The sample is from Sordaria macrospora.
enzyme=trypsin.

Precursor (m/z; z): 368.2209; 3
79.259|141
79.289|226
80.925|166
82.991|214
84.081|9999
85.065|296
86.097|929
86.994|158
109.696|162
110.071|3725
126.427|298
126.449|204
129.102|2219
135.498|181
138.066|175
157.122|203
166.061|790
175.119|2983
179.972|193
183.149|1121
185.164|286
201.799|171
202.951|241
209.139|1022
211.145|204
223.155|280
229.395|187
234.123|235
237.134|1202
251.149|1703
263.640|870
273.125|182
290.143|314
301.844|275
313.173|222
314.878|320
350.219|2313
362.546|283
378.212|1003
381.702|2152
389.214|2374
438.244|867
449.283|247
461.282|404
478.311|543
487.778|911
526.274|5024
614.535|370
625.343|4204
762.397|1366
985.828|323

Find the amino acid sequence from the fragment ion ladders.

Precursor (3+) at m/z 368.2209: neutral mass 1101.641 Da.

y-ion ladder, read starting at the C-terminus, from H2O plus a proton (19.018):
y1 175.119: +156.101 = R
y2 290.143: +115.024 = D
y3 389.214: +99.071 = V
y4 526.274: +137.060 = H
y5 625.343: +99.069 = V
y6 762.397: +137.054 = H
Delta (MH+ - last y): 340.25 = unidentified residues

Result: (340.25 Da)HVHVDR, incomplete where a mass is shown.

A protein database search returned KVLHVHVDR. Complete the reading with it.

340.25 = KVL (calculated 340.247)
The whole peptide comes to 1101.641 Da, against 1101.641 measured.

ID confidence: 99%
Peak assignments: 175.119 y1 | 290.143 y2 | 389.214 y3 | 526.274 y4 | 263.640 y4²⁺ | 625.343 y5 | 313.173 y5²⁺ | 762.397 y6 | 381.702 y6²⁺ | 438.244 y7²⁺ | 487.778 y8²⁺ | 478.311 b4 | 211.145 b2-NH3 | 461.282 b4-NH3 | 362.546 prec-NH3³⁺ | 209.139 HV-CO internal | 223.155 LH-CO internal | 237.134 HV internal | 251.149 LH internal | 350.219 VLH internal | 449.283 VLHV internal | 84.081 immonium K-NH3 | 86.097 immonium L/I | 110.071 immonium H